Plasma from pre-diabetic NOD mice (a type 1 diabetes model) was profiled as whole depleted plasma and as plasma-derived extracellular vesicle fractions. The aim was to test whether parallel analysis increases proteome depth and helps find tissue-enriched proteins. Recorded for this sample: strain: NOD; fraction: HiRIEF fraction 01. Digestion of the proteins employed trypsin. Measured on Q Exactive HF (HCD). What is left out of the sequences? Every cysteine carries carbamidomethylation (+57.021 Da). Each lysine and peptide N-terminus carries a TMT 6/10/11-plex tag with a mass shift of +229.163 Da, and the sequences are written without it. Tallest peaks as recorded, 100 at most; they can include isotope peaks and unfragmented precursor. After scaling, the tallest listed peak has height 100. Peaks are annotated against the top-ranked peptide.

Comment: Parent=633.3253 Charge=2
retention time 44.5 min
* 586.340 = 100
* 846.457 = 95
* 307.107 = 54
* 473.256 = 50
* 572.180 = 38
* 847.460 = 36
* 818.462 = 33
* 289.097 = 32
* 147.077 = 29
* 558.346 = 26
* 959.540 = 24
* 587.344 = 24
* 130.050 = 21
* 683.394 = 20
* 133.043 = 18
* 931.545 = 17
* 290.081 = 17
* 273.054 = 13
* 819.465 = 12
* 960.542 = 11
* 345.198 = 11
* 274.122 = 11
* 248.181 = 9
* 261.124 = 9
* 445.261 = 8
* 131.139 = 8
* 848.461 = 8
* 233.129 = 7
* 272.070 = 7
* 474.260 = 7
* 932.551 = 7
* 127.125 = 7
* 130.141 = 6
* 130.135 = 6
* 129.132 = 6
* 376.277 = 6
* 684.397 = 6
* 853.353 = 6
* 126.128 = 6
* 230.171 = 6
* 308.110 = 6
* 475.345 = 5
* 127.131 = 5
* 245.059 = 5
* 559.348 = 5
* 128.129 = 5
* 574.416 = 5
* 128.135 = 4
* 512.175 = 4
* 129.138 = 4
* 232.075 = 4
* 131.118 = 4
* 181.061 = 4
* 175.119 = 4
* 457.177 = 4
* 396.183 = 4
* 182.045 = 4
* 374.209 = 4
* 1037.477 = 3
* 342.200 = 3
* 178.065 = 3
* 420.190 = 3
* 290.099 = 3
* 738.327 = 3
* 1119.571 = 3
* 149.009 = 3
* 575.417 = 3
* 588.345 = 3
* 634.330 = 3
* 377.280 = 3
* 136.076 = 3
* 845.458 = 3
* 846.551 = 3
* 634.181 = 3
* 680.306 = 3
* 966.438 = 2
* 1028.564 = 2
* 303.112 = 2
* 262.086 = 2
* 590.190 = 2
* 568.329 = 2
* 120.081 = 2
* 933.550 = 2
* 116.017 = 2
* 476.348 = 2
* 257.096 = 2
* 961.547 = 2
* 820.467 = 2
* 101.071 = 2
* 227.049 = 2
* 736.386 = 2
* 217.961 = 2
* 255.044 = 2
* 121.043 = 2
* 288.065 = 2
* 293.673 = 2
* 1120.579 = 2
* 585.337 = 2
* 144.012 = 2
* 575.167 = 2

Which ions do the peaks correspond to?
147.077: y1+
307.107: y2+
420.190: y3+
680.306: y5+
345.198: b1+
473.256: b2+
586.340: b3+
683.394: b4+
846.457: b5+
959.540: b6+
1119.571: b7+
289.097: y2-H2O+
290.081: y2-NH3+
568.329: b3-H2O+
445.261: a2+
558.346: a3+
818.462: a5+
931.545: a6+
233.129: internal-PY-CO
261.124: internal-PY
274.122: internal-IC
374.209: internal-LPY
101.071: Q immonium
133.043: C(cam) immonium
136.076: Y immonium
230.171: cleaved tag
126.128: reporter
127.125: reporter
127.131: reporter
128.129: reporter
128.135: reporter
129.132: reporter
129.138: reporter
130.135: reporter
130.141: reporter
131.139: reporter
290.099: y2-H2O+ 13C
308.110: y2+ 13C
474.260: b2+ 13C
559.348: a3+ 13C
587.344: b3+ 13C
588.345: b3+ 13C2
684.397: b4+ 13C
819.465: a5+ 13C
820.467: a5+ 13C2
847.460: b5+ 13C
848.461: b5+ 13C2
932.551: a6+ 13C
933.550: a6+ 13C2
960.542: b6+ 13C
961.547: b6+ 13C2
1120.579: b7+ 13C

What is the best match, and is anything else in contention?
DQLPYICQ
Probability: 99%

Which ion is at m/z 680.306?
You are looking at y5+ at m/z 680.306, which corresponds to the last 5 residues (PYICQ), charge 1+.